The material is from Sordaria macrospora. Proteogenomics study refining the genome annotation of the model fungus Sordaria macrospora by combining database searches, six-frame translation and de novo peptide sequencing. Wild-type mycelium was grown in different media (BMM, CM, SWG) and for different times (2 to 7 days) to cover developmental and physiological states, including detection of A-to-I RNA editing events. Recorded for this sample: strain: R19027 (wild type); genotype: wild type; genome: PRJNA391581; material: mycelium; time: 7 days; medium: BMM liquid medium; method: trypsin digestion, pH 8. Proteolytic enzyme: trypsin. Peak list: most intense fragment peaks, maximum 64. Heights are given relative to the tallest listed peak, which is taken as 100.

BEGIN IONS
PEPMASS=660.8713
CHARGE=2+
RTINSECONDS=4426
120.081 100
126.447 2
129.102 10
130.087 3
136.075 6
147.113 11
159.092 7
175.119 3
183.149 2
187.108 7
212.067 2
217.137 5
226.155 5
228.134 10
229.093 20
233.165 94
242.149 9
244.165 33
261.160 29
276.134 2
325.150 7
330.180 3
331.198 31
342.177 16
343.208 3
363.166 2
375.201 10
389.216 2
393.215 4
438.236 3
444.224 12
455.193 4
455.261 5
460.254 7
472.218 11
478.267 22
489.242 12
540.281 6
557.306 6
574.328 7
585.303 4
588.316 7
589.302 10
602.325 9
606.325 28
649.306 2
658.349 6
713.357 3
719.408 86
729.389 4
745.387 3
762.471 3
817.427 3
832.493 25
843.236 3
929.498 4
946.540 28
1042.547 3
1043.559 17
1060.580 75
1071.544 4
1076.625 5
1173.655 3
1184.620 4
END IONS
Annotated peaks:
immonium F	120.08
y1-H2O	129.10
y1-NH3	130.09
y1	147.11
y2-H2O	226.16
int. LN	228.13
int. NN	229.09
a2	233.17
int. LQ	242.15
y2	244.17
b2	261.16
int. QF	276.13
y3	331.20
int. LNN	342.18
int. QFS	363.17
b3	375.20
int. LQF	389.22
int. LNNI	455.26
y4-H2O	460.25
b4-NH3	472.22
y4	478.27
b4	489.24
b5-NH3	585.30
y5-H2O	588.32
y5-NH3	589.30
b5	602.33
y5	606.33
y6	719.41
y7	832.49
y8	946.54
y9-NH3	1043.56
y9	1060.58
y10	1173.66
Possible identities:
1. FLNNILQFSPK, probability 99%
Mods: none | Mass error: +3.2 ppm | Intensity explained: 85% | Protein: NMDA receptor-regulated protein 1 (SMACR_03026, A0A8S8ZTY5) | Position in protein: 654-664 | Species: Sordaria macrospora | Neutral mass: 1319.728 Da